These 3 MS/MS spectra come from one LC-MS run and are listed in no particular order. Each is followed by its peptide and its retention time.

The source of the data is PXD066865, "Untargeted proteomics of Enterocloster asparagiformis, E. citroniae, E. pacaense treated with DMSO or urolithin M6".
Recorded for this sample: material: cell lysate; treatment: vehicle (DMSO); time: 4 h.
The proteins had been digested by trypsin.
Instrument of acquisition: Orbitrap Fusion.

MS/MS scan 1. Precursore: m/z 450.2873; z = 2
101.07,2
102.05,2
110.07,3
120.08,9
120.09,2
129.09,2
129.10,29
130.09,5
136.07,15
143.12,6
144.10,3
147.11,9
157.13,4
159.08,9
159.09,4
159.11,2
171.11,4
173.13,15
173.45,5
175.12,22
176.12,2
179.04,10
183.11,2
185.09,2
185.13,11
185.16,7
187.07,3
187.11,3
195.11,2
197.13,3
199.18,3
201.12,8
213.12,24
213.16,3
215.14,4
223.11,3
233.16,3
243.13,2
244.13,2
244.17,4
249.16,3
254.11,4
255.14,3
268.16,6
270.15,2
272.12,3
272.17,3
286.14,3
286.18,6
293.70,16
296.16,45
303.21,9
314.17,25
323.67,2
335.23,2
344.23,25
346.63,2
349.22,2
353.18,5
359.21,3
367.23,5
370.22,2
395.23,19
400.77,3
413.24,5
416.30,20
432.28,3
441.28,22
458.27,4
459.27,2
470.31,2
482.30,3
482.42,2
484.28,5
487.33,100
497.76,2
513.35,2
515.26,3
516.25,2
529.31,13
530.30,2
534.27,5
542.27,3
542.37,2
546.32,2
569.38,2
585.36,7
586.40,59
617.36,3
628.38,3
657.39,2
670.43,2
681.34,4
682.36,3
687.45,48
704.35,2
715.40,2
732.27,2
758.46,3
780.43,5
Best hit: [Formyl]-ALTVAIKR
Estimated confidence: high
Peak assignments: 487.33 is y4+ | 586.40 is y5+ | 687.45 is y6+ | 296.16 is b3-H2O+ | 314.17 is b3+ | 344.23 is y6++ | 213.12 is b2+ | 175.12 is y1+ | 441.28 is p-H2O++ | 416.30 is y3+ | 395.23 is b4-H2O+ | 293.70 is y5++ | 173.13 is TV-CO internal | 185.13 is a2+ | 303.21 is y2+ | 201.12 is TV internal | 143.12 is VA-CO internal | 286.18 is a3+ | 413.24 is b4+ | 484.28 is b5+ | 215.14 is LT internal | 244.17 is y4++ | 171.11 is VA internal | 197.13 is LT-H2O internal | 400.77 is y7++ | 569.38 is y5-NH3+ | 195.11 is b2-H2O+ | 470.31 is y4-NH3+ | 183.11 is TV-H2O internal | 670.43 is y6-NH3+ | 335.23 is y6-H2O++ | 176.12 is y1+ 13C
Recorded at 75.3 min

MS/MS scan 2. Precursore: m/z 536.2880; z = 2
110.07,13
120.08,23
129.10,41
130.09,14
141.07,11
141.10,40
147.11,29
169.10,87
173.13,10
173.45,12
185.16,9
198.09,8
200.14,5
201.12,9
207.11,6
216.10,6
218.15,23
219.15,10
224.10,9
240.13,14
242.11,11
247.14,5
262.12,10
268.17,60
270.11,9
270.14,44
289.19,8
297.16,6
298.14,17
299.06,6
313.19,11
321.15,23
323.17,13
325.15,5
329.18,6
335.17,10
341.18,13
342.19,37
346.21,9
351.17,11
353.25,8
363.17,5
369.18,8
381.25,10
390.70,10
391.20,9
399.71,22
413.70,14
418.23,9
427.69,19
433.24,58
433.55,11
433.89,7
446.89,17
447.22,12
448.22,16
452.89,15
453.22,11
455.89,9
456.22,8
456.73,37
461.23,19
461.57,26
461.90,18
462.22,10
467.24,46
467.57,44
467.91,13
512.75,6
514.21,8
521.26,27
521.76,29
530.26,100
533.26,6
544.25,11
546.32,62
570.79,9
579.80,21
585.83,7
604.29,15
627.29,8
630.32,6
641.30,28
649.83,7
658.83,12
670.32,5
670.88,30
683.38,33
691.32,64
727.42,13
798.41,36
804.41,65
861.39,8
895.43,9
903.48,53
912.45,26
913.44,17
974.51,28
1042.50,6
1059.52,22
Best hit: PAVLSADEAAK
Estimated confidence: very high
Peak assignments: 169.10 is b2+ | 804.41 is y8+ | 691.32 is y7+ | 268.17 is b3+ | 903.48 is y9+ | 129.10 is y1-H2O+ | 141.10 is a2+ | 147.11 is y1+ | 974.51 is y10+ | 218.15 is y2+ | 604.29 is y6+ | 130.09 is y1-NH3+ | 381.25 is b4+ | 418.23 is y4+ | 201.12 is y2-NH3+ | 289.19 is y3+ | 353.25 is a4+ | 533.26 is y5+ | 200.14 is y2-H2O+
Recorded at 52.2 min

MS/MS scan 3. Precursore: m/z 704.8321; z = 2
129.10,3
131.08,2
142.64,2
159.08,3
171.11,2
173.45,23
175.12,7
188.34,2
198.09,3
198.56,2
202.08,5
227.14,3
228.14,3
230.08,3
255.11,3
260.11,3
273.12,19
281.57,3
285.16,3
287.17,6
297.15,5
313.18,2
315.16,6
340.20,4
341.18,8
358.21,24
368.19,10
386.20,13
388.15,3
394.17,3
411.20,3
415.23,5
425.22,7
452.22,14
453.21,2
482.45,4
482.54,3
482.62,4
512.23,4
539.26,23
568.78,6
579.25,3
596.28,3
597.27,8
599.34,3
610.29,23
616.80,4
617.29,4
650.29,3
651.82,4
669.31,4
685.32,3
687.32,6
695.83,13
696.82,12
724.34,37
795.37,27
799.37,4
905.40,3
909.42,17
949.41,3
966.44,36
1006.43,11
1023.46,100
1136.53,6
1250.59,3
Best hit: ASGGLGGNANASGGYR
Estimated confidence: very high
Peak assignments: 1023.46 is y11+ | 724.34 is y7+ | 966.44 is y10+ | 795.37 is y8+ | 358.21 is a5+ | 539.26 is y5+ | 610.29 is y6+ | 273.12 is b4+ | 909.42 is y9+ | 452.22 is y4+ | 695.83 is p-H2O++ | 386.20 is b5+ | 1006.43 is y11-NH3+ | 368.19 is b5-H2O+ | 425.22 is b6-H2O+ | 175.12 is y1+ | 315.16 is SGGL internal | 568.78 is y12++ | 202.08 is SGG internal | 669.31 is y15++ | 512.23 is y11++ | 799.37 is b10+ | 285.16 is GGLG internal | 1250.59 is y14+ | 685.32 is b9+ | 949.41 is y10-NH3+ | 255.11 is b4-H2O+ | 228.14 is GGL internal | 198.09 is b3-H2O+ | 596.28 is b8-H2O+ | 159.08 is b2+ | 171.11 is GL internal | 131.08 is a2+
Recorded at 45.0 min